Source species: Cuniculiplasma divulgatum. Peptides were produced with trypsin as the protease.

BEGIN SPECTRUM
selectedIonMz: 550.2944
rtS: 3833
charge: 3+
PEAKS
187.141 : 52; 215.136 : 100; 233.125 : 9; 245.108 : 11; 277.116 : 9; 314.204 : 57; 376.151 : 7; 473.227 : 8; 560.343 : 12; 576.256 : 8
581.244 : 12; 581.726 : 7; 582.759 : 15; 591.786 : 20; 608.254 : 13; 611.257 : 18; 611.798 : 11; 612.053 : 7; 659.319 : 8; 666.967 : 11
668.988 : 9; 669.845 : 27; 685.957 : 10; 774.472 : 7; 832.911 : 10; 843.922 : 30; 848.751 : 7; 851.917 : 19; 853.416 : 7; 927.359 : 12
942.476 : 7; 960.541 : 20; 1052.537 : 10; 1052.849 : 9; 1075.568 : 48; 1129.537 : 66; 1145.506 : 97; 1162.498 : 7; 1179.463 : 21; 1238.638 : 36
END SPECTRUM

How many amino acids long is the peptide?
15 residues long.

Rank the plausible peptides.
TLVPYDGETILNSVK (confident)

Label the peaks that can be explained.
b2	215.136
b3	314.204
a2	187.141
y10	1075.568
y11	1238.638
y9	960.541
y5	560.343
y7	774.472
int. PYD	376.151

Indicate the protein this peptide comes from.
2-oxoacid dehydrogenase multienzyme complex, 2-oxoacid decarboxylase (E1) component subunit beta (CPM_0221, A0A1R4A567), residues 237 to 251 (other genes whose proteins hold it: 1).